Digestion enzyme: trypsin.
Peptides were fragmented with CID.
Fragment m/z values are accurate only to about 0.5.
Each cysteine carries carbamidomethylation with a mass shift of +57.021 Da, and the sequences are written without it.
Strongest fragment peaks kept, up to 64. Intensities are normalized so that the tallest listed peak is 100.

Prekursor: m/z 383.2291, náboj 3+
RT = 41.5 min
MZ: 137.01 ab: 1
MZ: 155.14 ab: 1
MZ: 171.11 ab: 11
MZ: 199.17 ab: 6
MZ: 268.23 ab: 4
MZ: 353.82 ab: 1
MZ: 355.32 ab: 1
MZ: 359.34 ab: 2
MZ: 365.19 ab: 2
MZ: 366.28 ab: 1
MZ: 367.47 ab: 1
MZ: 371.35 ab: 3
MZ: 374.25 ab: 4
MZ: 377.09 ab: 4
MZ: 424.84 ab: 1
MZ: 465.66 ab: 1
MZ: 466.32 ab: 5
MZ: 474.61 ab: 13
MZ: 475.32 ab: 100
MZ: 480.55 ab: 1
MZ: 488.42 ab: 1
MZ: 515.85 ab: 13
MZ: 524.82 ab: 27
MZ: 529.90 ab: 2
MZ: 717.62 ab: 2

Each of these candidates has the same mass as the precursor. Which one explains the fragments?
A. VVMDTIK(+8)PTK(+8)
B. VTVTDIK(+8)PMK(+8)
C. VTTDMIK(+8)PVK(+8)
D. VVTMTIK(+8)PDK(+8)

Selected: D, VVTMTIK(+8)PDK(+8).

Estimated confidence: 0.99
Interpreted peaks: 171.11 a2 | 199.17 b2 | 466.32 y8-H2O^2 | 475.32 y8^2 | 515.85 y9-H2O^2 | 524.82 y9^2